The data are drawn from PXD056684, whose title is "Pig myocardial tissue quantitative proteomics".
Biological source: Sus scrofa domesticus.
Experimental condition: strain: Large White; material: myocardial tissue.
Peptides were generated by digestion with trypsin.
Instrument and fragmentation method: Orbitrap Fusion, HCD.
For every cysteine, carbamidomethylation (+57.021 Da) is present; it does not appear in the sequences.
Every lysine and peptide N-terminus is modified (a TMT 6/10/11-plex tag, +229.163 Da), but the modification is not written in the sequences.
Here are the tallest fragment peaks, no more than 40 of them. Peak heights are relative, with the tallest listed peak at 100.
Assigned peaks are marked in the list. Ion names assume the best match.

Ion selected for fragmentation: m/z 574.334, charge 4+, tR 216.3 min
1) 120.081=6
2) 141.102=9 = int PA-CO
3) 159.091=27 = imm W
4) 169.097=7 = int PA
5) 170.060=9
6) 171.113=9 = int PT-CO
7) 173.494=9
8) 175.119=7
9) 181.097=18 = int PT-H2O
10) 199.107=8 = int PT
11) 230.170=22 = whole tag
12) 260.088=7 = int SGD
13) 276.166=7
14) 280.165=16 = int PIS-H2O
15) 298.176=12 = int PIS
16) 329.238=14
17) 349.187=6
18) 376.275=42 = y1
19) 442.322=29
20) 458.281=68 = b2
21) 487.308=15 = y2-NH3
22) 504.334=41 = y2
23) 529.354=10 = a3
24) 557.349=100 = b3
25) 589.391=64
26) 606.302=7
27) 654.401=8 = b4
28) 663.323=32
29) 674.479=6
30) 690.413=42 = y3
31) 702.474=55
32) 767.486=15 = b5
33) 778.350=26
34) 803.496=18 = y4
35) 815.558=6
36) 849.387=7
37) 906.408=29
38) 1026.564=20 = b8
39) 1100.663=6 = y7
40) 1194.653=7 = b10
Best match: LDVPISGDPAPTVIWQK
Estimated confidence: confident, 99%
PTMs: only the fixed ones
Elemental formula: C101[13C]8H174N22[15N]2O29
Matched intensity: 62%
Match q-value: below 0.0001
Measured neutral mass: 2293.307 Da
Probably mixed in: VLFLLGADGGCITR [z=3] - y1 175.12, y2 276.17, b2 442.32, b3 589.39, y5 606.30, y6 663.32, b4 702.47, y7 778.35, b5 815.56, y8 849.39, y9 906.41